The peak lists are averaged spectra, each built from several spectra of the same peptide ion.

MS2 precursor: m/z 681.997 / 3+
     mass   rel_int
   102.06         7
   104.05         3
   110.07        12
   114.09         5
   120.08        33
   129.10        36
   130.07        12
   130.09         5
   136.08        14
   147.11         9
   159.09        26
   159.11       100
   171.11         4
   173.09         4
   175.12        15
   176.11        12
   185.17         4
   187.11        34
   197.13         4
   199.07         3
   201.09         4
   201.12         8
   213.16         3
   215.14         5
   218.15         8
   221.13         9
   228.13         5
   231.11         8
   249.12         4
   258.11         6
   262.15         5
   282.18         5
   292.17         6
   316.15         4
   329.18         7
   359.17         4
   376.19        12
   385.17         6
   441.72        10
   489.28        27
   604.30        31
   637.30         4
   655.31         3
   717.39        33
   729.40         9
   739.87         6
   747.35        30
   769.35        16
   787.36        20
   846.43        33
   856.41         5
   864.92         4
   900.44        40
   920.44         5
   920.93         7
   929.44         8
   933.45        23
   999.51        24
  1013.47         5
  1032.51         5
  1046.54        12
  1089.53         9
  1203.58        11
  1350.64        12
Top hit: SVESYKFNGWELDINSR
Confidence: firm, 99%
Modified residues: none | Calculated monoisotopic mass: 2042.9698 Da | Share of listed intensity explained: 57% | Bonds covered: 14 of 16
Assigned peaks: a2 (159.11), b2 (187.11), y7 (846.43), imm. F (120.08), y6 (717.39), y5 (604.30), y4 (489.28), imm. W (159.09), b13-H2O(2+) (769.35), y1 (175.12), imm. Y (136.08), y11 (1350.64), y3 (376.19), y10 (1203.58), y9 (1089.53), y15(2+) (929.44), imm. E (102.06), y15-NH3(2+) (920.93), internal YK (292.17), b4-H2O (385.17), y12(2+) (739.87), y15-H2O(2+) (920.44), y14-NH3(2+) (856.41), internal IN (228.13), y2 (262.15), y8 (1032.51), b3 (316.15), y3-NH3 (359.17), y14(2+) (864.92)

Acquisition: The sample derives from Escherichia coli. Fragmentation method: HCD.